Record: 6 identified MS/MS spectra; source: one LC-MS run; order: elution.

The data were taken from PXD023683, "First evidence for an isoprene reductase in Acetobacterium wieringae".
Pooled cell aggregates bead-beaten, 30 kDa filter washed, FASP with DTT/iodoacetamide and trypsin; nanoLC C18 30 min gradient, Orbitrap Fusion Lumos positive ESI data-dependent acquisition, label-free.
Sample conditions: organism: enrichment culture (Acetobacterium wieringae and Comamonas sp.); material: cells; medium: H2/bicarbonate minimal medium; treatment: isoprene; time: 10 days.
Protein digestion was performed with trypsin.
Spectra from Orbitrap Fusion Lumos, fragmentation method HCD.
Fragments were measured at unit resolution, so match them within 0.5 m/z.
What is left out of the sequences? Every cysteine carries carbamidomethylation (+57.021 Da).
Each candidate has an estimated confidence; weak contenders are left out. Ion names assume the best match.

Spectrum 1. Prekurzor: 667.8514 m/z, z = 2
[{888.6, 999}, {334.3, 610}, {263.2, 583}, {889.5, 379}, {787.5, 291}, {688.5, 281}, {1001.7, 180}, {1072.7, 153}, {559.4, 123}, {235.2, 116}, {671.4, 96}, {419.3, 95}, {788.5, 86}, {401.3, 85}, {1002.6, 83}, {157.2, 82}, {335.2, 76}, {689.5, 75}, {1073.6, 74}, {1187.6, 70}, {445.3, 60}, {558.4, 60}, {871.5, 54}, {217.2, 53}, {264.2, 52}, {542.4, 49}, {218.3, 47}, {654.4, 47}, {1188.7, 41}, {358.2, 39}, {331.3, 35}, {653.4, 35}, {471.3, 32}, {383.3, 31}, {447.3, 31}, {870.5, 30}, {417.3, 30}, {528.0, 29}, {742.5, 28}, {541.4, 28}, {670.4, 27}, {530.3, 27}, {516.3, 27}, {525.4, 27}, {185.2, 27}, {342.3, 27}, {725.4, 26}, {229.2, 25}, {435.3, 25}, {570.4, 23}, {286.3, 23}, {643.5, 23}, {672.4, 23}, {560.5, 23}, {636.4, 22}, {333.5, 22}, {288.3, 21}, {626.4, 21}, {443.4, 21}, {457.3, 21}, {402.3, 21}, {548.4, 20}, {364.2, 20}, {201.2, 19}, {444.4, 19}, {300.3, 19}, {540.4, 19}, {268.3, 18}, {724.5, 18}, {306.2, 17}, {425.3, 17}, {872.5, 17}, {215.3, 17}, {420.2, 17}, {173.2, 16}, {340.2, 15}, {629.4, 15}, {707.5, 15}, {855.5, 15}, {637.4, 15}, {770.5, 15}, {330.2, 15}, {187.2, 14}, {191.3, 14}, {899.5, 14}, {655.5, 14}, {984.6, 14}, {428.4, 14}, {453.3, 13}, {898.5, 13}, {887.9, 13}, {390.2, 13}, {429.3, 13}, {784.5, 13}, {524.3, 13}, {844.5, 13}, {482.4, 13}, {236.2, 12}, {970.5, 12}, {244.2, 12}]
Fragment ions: 218.3 -> y2 +AK, 331.3 -> y3 +I, 445.3 -> y4 +N, 559.4 -> y5 +N, 688.5 -> y6 +E, 787.5 -> y7 +V, 888.6 -> y8 +T, 1001.7 -> y9 +I, 1072.7 -> y10 +A, 1187.6 -> y11 +D, 263.2 -> b2 +FD, 334.3 -> b3 +A, 447.3 -> b4 +I, 548.4 -> b5 +T, 1188.7 -> b11, 541.4 -> y5-H2O, 542.4 -> y5-NH3, 670.4 -> y6-H2O, 671.4 -> y6-NH3, 870.5 -> y8-H2O, 871.5 -> y8-NH3, 530.3 -> b5-H2O, 235.2 -> a2, 419.3 -> a4, 560.5 -> y5 iso1, 672.4 -> y6-NH3 iso1, 689.5 -> y6 iso1, 788.5 -> y7 iso1, 889.5 -> y8 iso1, 1002.6 -> y9 iso1, 1073.6 -> y10 iso1
Candidates, best first:
  FDAITVENNIAK: 0.99
Monoisotopic mass: 1333.6878 Da
Order not shown by the fragments: none

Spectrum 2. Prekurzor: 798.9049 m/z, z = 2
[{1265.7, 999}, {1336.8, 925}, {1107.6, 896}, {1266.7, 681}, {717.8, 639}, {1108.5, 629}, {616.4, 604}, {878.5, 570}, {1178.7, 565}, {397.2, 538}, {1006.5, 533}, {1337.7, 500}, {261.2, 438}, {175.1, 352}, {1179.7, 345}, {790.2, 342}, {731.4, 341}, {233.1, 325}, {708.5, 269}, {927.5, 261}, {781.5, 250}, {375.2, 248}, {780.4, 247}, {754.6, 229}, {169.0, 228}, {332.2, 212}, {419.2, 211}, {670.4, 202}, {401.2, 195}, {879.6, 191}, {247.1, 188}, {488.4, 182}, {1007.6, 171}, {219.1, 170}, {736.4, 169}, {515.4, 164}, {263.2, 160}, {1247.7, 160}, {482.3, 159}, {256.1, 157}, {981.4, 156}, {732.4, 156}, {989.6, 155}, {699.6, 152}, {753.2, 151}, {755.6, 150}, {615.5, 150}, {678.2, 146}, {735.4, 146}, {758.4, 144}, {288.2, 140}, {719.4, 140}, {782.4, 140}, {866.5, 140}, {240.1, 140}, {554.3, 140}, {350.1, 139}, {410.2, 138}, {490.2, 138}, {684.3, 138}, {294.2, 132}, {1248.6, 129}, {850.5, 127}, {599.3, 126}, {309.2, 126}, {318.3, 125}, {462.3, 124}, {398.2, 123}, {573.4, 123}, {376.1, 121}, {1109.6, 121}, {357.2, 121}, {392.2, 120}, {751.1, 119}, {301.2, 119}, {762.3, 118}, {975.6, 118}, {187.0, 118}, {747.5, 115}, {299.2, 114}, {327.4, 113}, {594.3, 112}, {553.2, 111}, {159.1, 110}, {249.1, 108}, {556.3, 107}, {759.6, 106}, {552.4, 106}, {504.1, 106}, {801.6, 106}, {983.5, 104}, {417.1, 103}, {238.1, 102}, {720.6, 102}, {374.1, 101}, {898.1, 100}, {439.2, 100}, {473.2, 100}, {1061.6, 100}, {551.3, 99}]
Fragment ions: 175.1 -> y1 +R, 288.2 -> y2 +I, 375.2 -> y3 +S, 488.4 -> y4 +I, 616.4 -> y5 +Q, 731.4 -> y6 +D, 878.5 -> y7 +F, 1006.5 -> y8 +Q, 1107.6 -> y9 +T, 554.3 -> y9++, 1178.7 -> y10 +A, 1265.7 -> y11 +S, 1336.8 -> y12 +A, 717.8 -> y13++ +P, 261.2 -> b2 +YP, 332.2 -> b3 +A, 419.2 -> b4 +S, 490.2 -> b5 +A, 719.4 -> b7 +TQ, 866.5 -> b8 +F, 981.4 -> b9 +D, 357.2 -> y3-H2O, 1247.7 -> y11-H2O, 401.2 -> b4-H2O, 233.1 -> a2, 462.3 -> a5, 790.2 -> precursor-H2O++, 732.4 -> y6 iso1, 879.6 -> y7 iso1, 1007.6 -> y8 iso1, 1108.5 -> y9 iso1, 1179.7 -> y10 iso1, 1266.7 -> y11 iso1, 1337.7 -> y12 iso1
Candidates, best first:
  YPASATQFDQISIR: 0.99
Monoisotopic mass: 1595.7944 Da
Order not shown by the fragments: none

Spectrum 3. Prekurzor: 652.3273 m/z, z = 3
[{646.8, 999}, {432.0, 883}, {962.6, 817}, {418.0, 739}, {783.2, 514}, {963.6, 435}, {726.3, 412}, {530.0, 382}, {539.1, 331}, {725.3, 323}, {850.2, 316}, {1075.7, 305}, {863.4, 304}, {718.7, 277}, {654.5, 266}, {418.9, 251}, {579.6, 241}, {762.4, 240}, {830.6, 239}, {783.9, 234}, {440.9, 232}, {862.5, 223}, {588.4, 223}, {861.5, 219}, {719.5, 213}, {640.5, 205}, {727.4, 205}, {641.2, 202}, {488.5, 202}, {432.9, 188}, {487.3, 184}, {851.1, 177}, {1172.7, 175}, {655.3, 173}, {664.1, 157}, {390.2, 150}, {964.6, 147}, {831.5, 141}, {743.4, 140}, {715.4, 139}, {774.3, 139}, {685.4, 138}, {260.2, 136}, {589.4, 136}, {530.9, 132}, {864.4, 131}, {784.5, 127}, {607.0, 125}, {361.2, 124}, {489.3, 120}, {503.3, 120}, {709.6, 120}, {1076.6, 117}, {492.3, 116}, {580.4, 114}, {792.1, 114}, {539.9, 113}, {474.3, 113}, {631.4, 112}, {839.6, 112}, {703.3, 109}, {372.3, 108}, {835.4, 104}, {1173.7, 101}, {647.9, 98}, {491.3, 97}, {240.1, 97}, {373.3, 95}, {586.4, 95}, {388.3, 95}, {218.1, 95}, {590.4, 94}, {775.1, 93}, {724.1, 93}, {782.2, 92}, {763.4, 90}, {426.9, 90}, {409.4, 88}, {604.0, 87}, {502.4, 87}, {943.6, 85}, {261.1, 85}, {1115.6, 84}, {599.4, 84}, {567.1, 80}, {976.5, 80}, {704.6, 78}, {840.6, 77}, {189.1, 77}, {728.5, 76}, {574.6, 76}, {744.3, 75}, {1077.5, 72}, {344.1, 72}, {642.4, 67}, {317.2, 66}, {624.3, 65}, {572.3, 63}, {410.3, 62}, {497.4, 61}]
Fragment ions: 260.2 -> y2 +IK, 502.4 -> y4 +EL, 631.4 -> y5 +E, 762.4 -> y6 +M, 861.5 -> y7 +V, 962.6 -> y8 +T, 1075.7 -> y9 +I, 607.0 -> y10++ +H, 724.1 -> y12++ +YA, 850.2 -> y14++ +HD, 743.4 -> b6, 372.3 -> b6++, 440.9 -> b7++ +H, 497.4 -> b8++ +I, 792.1 -> b13++, 240.1 -> b2-NH3, 491.3 -> b4-H2O, 492.3 -> b4-NH3, 725.3 -> b6-H2O, 726.3 -> b6-NH3, 862.5 -> b7-H2O, 863.4 -> b7-NH3, 976.5 -> b8-NH3, 783.2 -> b13-H2O++, 744.3 -> b6 iso1, 763.4 -> y6 iso1, 864.4 -> b7-NH3 iso1, 963.6 -> y8 iso1, 1076.6 -> y9 iso1
Candidates, best first:
  QQHDYAHITVMEELIK: 0.99
Monoisotopic mass: 1953.9618 Da
Order not shown by the fragments: H3-D4, Y5-A6, I15-K16

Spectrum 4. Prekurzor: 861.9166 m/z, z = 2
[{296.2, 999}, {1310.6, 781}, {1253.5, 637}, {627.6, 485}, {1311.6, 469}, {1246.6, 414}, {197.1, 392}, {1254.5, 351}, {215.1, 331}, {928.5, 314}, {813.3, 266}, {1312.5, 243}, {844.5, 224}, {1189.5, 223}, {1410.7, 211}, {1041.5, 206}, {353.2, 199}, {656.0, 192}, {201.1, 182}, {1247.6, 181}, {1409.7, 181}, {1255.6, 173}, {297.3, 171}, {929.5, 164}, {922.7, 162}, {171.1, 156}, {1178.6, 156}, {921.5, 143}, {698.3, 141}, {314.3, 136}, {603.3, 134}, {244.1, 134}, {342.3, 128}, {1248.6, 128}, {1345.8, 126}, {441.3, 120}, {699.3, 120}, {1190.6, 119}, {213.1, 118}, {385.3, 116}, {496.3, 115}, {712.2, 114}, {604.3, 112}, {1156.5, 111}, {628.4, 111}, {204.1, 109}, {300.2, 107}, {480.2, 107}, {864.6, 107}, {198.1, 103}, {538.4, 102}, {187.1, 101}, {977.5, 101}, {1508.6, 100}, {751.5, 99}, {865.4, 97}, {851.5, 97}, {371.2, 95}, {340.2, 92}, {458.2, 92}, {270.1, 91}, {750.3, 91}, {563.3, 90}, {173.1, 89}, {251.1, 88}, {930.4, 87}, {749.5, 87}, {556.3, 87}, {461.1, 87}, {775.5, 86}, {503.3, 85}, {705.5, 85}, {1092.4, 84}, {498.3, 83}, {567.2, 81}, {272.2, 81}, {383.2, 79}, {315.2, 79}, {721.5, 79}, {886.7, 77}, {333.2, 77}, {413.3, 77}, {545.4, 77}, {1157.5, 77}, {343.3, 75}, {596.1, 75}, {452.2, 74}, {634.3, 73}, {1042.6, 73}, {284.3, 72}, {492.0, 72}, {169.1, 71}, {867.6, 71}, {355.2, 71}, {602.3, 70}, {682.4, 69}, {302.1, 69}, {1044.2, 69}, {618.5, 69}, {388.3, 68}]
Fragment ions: 204.1 -> y2 +GK, 333.2 -> y3 +E, 480.2 -> y4 +F, 698.3 -> y6 +AM[Oxidation], 813.3 -> y7 +D, 928.5 -> y8 +D, 1041.5 -> y9 +I, 1156.5 -> y10 +D, 1253.5 -> y11 +P, 627.6 -> y11++, 1310.6 -> y12 +G, 656.0 -> y12++, 1409.7 -> y13 +V, 705.5 -> y13++, 1508.6 -> y14 +V, 215.1 -> b2 +IT, 314.3 -> b3 +V, 413.3 -> b4 +V, 682.4 -> b7 +GPD, 197.1 -> b2-H2O, 296.2 -> b3-H2O, 452.2 -> b5-H2O, 385.3 -> a4, 187.1 -> y2-NH3 or a2, 929.5 -> y8 iso1, 1042.6 -> y9 iso1, 1157.5 -> y10 iso1, 1254.5 -> y11 iso1, 1311.6 -> y12 iso1
Candidates, best first:
  ITVVGPDIDDAM[Oxidation]FEGK: 0.99
Monoisotopic mass: 1721.8182 Da
Order not shown by the fragments: I1-T2, A11-M12, G15-K16

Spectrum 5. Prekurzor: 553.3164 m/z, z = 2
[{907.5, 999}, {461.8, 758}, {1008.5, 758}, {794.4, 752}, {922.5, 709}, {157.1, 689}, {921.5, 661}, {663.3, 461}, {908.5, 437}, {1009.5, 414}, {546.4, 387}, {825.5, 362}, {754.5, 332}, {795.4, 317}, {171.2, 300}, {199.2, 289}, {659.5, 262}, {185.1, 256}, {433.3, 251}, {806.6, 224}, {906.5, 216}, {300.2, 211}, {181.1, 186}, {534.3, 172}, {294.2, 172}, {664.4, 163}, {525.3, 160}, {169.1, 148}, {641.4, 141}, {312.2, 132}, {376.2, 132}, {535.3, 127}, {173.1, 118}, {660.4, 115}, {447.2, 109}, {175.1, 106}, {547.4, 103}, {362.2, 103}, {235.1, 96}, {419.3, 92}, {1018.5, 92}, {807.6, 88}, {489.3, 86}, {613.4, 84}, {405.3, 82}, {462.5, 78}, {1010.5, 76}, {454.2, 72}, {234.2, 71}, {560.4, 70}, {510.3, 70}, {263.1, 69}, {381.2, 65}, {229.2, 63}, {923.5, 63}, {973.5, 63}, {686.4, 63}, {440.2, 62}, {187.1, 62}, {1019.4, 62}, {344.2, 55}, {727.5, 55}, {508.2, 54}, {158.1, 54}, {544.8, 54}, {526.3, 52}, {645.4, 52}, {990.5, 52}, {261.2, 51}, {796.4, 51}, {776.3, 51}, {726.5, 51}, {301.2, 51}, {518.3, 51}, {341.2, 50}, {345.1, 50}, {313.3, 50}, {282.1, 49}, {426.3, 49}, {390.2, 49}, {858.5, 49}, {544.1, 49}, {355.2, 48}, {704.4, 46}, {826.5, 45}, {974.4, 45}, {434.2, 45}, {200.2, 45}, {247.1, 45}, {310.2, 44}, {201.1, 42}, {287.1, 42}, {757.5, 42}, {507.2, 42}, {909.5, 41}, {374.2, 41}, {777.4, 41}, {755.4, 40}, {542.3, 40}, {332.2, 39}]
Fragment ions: 234.2 -> y2 +SK, 362.2 -> y3 +Q, 433.3 -> y4 +A, 546.4 -> y5 +I, 659.5 -> y6 +I, 806.6 -> y7 +F, 921.5 -> y8 +D, 185.1 -> b2 +AI, 300.2 -> b3 +D, 447.2 -> b4 +F, 560.4 -> b5 +I, 344.2 -> y3-H2O, 641.4 -> y6-H2O, 282.1 -> b3-H2O, 542.3 -> b5-H2O, 726.5 -> b7-H2O, 157.1 -> a2, 419.3 -> a4, 434.2 -> y4 iso1, 547.4 -> y5 iso1, 660.4 -> y6 iso1, 807.6 -> y7 iso1
Candidates, best first:
  AIDFIIAQSK: 0.99
Monoisotopic mass: 1104.6179 Da
Order not shown by the fragments: A1-I2, S9-K10

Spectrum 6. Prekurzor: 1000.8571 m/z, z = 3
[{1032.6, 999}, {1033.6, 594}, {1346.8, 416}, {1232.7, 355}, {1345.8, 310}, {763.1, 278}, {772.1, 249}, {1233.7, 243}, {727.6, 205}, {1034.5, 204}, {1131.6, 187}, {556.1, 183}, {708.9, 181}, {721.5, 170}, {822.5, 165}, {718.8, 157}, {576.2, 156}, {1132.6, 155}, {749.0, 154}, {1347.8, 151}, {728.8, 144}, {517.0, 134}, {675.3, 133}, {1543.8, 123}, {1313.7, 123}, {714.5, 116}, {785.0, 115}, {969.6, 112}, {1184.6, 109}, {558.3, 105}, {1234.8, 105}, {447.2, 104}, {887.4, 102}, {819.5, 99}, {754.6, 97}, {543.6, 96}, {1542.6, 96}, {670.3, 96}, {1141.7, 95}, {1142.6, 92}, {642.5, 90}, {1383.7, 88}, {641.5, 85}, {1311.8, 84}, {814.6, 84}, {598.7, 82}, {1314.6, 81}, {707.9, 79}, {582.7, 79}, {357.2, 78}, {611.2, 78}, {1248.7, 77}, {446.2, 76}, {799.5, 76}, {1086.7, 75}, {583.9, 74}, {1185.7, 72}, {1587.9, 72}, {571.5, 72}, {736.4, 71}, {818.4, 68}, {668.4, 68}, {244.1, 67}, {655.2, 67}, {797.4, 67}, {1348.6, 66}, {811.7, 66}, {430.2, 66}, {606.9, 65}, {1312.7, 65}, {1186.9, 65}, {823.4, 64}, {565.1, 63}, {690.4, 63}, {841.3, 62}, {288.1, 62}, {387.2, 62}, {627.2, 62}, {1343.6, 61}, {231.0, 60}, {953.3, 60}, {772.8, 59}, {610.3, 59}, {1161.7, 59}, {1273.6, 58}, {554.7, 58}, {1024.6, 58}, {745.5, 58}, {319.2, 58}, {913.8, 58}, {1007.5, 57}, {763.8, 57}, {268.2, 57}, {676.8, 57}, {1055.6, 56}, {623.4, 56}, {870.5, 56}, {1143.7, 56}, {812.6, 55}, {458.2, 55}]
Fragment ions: 319.2 -> y3 +GDK, 447.2 -> y4 +Q, 576.2 -> y5 +E, 675.3 -> y6 +V, 822.5 -> y7 +F, 1032.6 -> y9 +PL, 517.0 -> y9++, 1131.6 -> y10 +V, 1232.7 -> y11 +T, 1345.8 -> y12 +I, 446.2 -> b5, 543.6 -> b12++, 1184.6 -> b13 +V, 1313.7 -> b14 +E, 707.9 -> b15++ +T, 736.4 -> b16++ +G, 244.1 -> y2-H2O, 430.2 -> y4-NH3, 558.3 -> y5-H2O, 785.0 -> y15-H2O++, 670.3 -> b8-H2O, 763.1 -> b17-H2O++, 819.5 -> b18-H2O++, 1024.6 -> b22-H2O++, 772.1 -> b17++ or y22+++, 823.4 -> y7 iso1, 1132.6 -> y10 iso1, 1185.7 -> b13 iso1, 1233.7 -> y11 iso1, 1314.6 -> b14 iso1
Candidates, best first:
  GDTATGANKPATVETGAIITVPLFVEQGDK: 0.98
Monoisotopic mass: 2999.5451 Da
Order not shown by the fragments: G1-T5, G6-T12, A17-I18, P22-L23, G28-K30